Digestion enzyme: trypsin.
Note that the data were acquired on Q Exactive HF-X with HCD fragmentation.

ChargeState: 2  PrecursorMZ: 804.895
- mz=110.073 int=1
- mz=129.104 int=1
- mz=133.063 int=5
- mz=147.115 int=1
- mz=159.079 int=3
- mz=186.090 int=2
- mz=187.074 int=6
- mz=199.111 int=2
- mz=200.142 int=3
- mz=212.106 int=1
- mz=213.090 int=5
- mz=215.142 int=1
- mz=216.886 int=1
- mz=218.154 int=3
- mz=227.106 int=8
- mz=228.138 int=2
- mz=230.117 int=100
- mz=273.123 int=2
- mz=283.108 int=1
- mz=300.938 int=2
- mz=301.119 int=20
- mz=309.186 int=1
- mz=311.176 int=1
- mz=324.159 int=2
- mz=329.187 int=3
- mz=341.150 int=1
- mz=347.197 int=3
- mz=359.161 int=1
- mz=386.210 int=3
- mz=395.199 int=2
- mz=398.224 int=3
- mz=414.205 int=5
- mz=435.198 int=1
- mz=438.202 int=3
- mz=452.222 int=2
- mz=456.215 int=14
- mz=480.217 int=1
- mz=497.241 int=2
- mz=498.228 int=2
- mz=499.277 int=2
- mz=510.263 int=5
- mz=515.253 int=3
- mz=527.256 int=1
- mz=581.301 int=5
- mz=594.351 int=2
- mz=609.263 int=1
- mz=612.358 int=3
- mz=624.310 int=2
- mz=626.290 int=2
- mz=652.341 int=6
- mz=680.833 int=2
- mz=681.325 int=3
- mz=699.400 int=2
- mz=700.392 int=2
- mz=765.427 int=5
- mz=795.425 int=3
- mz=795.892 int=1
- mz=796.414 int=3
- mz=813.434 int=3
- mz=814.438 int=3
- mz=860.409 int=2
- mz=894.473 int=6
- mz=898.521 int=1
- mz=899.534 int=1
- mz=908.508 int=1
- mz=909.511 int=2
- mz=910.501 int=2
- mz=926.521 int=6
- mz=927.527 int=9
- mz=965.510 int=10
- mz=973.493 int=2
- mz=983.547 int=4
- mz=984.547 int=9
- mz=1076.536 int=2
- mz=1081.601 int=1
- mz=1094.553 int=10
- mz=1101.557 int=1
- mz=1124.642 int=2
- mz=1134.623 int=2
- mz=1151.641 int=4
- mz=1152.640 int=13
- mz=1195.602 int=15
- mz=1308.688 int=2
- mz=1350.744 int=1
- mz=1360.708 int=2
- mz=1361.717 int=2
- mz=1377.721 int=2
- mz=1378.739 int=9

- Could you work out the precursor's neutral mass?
  1607.775 Da, where the mass equals 2 times (m/z − 1.00728).

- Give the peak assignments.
  147.115 → y1
218.154 → y2
347.197 → y3
510.263 → y4
581.301 → y5
652.341 → y6
765.427 → y7
894.473 → y8
965.510 → y9
1094.553 → y10
1195.602 → y11
1308.688 → y12
187.074 → b2
301.119 → b3
414.205 → b4
515.253 → b5
129.104 → y1-18
200.142 → y2-18
329.187 → y3-18
1076.536 → y10-18
283.108 → b3-18
497.241 → b5-18
498.228 → b5-17
626.290 → b6-18
159.079 → a2
273.123 → a3
386.210 → a4
795.892 → p-18^2

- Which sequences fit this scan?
  1. DANLTEAEIAAYEAK (prob. 0.90)

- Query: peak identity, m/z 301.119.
  The peak at m/z 301.119 is assigned to b3, which represents the first 3 residues (DAN), charge 1+.